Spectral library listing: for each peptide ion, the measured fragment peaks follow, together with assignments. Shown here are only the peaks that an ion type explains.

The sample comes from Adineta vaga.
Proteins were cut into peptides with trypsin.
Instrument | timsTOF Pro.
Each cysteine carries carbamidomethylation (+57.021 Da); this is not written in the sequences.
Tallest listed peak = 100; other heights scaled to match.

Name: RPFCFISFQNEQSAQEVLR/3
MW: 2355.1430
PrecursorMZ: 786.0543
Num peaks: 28
387.272 10 y3
516.315 25 y4
561.260 9 b4
644.373 36 y5
649.313 23 b10++
708.329 31 b5
715.410 51 y6
802.443 100 y7
821.413 64 b6
890.434 22 b7-H2O
908.443 36 b7
930.501 65 y8
985.444 9 b16++
1037.500 14 b8-H2O
1041.528 16 y9-H2O
1055.514 42 b8
1059.542 25 y9
1155.566 10 y10-H2O
1173.586 27 y10
1183.572 53 b9
1280.596 14 b10-NH3
1297.612 36 b10
1409.637 15 b11-NH3
1426.658 69 b11
1537.699 18 b12-NH3
1554.720 20 b12
1623.736 12 b13-H2O
1694.773 10 b14-H2O
Confidence in the match: confident, 99%

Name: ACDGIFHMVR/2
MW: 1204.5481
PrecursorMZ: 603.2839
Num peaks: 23
274.189 5 y2
285.135 4 int. FH
333.087 10 int. CDG
347.103 4 b3
404.123 11 b4
405.229 20 y3
489.214 13 a5
517.210 4 b5
525.262 4 y4-NH3
542.288 41 y4
558.754 6 y9-H2O++
672.329 6 y5-NH3
689.356 100 y5
801.339 5 b7
802.440 14 y6
842.436 3 y7-NH3
859.461 51 y7
932.367 5 b8
957.463 6 y8-NH3
974.488 76 y8
1116.499 11 y9-H2O
1134.522 38 y9
1205.558 60 precursor
Confidence in the match: confident, 99%